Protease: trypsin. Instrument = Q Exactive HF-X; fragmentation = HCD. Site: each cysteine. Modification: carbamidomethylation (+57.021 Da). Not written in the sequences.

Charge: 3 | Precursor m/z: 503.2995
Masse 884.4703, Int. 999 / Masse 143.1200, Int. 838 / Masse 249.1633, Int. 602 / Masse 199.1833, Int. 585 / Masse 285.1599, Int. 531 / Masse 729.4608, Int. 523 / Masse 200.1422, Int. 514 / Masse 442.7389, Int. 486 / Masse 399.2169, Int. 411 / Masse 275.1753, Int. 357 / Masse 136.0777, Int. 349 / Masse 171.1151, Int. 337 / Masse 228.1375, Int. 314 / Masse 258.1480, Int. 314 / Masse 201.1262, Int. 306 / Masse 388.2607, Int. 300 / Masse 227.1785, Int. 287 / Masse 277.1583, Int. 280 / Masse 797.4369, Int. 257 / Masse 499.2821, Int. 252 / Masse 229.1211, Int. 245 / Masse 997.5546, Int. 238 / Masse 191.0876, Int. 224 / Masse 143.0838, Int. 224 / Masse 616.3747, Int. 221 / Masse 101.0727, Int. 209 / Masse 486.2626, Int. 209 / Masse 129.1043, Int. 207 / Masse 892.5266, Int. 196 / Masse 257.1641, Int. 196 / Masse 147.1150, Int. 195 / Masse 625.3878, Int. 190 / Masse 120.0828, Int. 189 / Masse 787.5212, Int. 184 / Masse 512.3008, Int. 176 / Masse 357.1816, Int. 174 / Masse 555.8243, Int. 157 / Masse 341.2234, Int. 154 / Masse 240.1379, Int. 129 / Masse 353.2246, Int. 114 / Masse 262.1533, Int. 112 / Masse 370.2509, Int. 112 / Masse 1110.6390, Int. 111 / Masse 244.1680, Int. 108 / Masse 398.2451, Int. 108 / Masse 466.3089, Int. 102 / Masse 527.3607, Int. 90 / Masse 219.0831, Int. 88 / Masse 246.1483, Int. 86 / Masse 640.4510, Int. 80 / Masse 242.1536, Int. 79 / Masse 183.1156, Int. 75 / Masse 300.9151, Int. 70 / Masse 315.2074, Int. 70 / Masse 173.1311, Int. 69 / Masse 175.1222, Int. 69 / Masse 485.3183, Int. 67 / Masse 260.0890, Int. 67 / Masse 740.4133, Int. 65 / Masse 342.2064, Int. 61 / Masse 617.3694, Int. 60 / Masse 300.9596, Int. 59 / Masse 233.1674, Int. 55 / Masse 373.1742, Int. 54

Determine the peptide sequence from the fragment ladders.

The precursor at m/z 503.2995 with charge 3+ has a neutral mass of 1506.877 Da.

y ladder, read from the C-terminal end, beginning with water plus a proton (19.018):
y1 175.1222: +156.1044 = R
y2 262.1533: +87.0311 = S
y3 399.2169: +137.0636 = H
y4 512.3008: +113.0839 = L/I
y5 625.3878: +113.0870 = L/I
y6 740.4133: +115.0255 = D
y7 797.4369: +57.0236 = G
y8 884.4703: +87.0334 = S
y9 997.5546: +113.0843 = L/I
y10 1110.6390: +113.0844 = L/I
Step from the final y ion to the whole peptide (MH+): 397.24 = a stretch of undetermined residues

b ladder (N-terminus first), start = proton (1.007):
b2 171.1151: +170.1078 = perhaps A + V, or G + L/I (order unknown)
b3 285.1599: +114.0448 = N
b4 398.2451: +113.0852 = L/I

That gives [170.1078 Da]NLLLSGDLLHSR; these steps do not settle the rest. Mass does not tell L from I, so L stands for either.

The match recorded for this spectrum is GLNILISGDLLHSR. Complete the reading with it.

Gap 170.1078 -> GL (170.106)
Total: 1506.852 Da calculated, 1506.877 Da from the precursor.

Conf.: 99%
Labelled peaks:
143.1200 → a2
171.1151 → b2
175.1222 → y1
240.1379 → internal-ISG-H2O
257.1641 → a3
258.1480 → internal-ISG
260.0890 → internal-SGD
262.1533 → y2
285.1599 → b3
341.2234 → internal-LNI
342.2064 → internal-DLL
370.2509 → a4
373.1742 → internal-ISGD
398.2451 → b4
399.2169 → y3
442.7389 → y8^2
499.2821 → y9^2
512.3008 → y4
555.8243 → y10^2
625.3878 → y5
740.4133 → y6
797.4369 → y7
884.4703 → y8
997.5546 → y9
1110.6390 → y10
Probable second peptide in the scan: SMFLVLAPK (2+, m/z 503.30): y1 147.1150, b2 219.0831, y2 244.1680, y3 315.2074, y5 527.3607, y6 640.4510, y7 787.5212